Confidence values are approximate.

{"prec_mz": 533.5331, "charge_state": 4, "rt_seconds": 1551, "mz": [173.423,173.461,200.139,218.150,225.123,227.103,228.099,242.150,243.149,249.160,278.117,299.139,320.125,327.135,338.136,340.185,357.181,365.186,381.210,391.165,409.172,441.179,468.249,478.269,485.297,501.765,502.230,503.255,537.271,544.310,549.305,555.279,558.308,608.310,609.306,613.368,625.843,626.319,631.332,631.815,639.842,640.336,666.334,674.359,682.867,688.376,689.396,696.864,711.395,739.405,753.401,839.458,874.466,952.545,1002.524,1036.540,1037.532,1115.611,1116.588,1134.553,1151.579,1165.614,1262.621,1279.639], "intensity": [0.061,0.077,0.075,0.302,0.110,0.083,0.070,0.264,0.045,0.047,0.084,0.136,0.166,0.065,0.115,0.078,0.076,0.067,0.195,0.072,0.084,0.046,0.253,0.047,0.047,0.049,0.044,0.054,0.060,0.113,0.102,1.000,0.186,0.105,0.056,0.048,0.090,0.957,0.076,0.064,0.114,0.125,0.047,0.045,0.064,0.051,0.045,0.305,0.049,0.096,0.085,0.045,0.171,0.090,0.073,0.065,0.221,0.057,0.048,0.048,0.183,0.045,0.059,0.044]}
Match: IQDKKPEIYYNIASSYAK
Reliability: very strong, 99%
Next best: none close
PTMs: none
Calculated mass: 2130.0997 Da
Precursor mass error: +1.7 ppm
Share of listed intensity explained: 69%
Bonds covered: 13 of 17
From protein: Lipoprotein (HMPREF0397_1166, D5RD81)
Location: 365-382
Protein's organism: Fusobacterium nucleatum
Measured neutral mass: 2130.103 Da
Peaks accounted for:
y2 +AK: 218.15
y3 +Y: 381.21
y4 +S: 468.25
y5 +S: 555.28
y6 +A: 626.32
y7 +I: 739.41
b2 +IQ: 242.15
b3 +D: 357.18
b5 +KK: 613.37
b7 +PE: 839.46
b8 +I: 952.55
b9 +Y: 1115.61
b9(2+): 558.31
b10(2+) +Y: 639.84
b11(2+) +N: 696.86
b12(2+) +I: 753.40
y2-18: 200.14
y5-18: 537.27
y6-18: 608.31
b2-17: 225.12
b9-18(2+): 549.31
b10-17(2+): 631.33
internal PE: 227.10
internal YY-28: 299.14
internal SSY-18: 320.13
internal YY: 327.14
internal SSY: 338.14
internal PEI: 340.19
internal ASSY: 409.17
internal YYN: 441.18

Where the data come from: The sample was obtained from Fusobacterium nucleatum subsp. nucleatum ATCC 23726. Recorded for this sample: strain: ATCC 23726. Digest: trypsin. Data were collected with HCD fragmentation on Orbitrap Fusion.